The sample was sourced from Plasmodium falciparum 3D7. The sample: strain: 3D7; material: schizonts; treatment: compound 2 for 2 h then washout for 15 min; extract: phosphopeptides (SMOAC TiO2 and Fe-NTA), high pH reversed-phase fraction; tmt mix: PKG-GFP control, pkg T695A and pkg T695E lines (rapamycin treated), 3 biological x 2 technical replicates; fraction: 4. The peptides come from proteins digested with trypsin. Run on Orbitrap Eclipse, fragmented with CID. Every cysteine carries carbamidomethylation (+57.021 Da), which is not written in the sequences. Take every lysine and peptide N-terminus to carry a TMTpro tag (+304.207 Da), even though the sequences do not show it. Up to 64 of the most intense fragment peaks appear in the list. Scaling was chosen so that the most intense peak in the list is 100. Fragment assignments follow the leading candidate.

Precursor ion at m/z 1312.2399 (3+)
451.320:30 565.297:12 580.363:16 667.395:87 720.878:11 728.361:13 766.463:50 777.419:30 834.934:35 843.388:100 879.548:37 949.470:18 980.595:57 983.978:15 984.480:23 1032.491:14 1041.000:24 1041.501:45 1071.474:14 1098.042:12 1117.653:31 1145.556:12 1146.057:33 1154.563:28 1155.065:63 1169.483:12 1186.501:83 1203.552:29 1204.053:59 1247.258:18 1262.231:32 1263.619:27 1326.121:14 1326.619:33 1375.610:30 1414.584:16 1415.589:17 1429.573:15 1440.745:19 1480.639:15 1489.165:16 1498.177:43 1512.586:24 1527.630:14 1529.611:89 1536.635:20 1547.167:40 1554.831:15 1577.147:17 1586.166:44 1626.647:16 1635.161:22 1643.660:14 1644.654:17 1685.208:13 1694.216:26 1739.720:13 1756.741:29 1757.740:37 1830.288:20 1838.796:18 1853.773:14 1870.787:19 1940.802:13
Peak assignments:
y_1+: 451.32
b_2+: 565.30
y_2+: 580.36
y_3+: 667.40
y_9++: 720.88
b_3+: 728.36
y_4+: 766.46
y_10++: 777.42
y_11++: 834.93
b_4+: 843.39
y_5+: 879.55
y_13++: 949.47
y_6+: 980.60
y_14-H3PO4++: 983.98
y_14-H3PO4++ M+1: 984.48
y_15-H3PO4++: 1041.00
y_15-H3PO4++ M+1: 1041.50
b_6+: 1071.47
y_7+: 1117.65
y_17-H3PO4++: 1154.56
y_17-H3PO4++ M+1: 1155.07
b_7-NH3+: 1169.48
b_7+: 1186.50
y_17++: 1203.55
y_17++ M+1: 1204.05
y_20-H3PO4++: 1326.12
y_20-H3PO4++ M+1: 1326.62
b_9+: 1414.58
b_9+ M+1: 1415.59
y_9+: 1440.75
y_22-H2O++: 1480.64
b_10-NH3+: 1512.59
b_10+: 1529.61
b_11+: 1643.66
b_11+ M+1: 1644.65
b_12-NH3+: 1739.72
b_12+: 1756.74
b_12+ M+1: 1757.74
b_13-NH3+: 1853.77
b_13+: 1870.79
Suggested sequence: EMYDNNDNNDNINS(ph)NDDICYHTLVSEK
Reliability: confident, 99%
Also possible: none in contention
Chemical formula: C147[13C]14H247N40[15N]4O64PS2; Precursor mass error: +0.6 ppm; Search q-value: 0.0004; Protein: Trs120/TRAPPC9 first Ig-like domain-containing protein (PF3D7_0719900, Q8IBQ3); Organism: Plasmodium falciparum; Precursor neutral mass: 3933.698 Da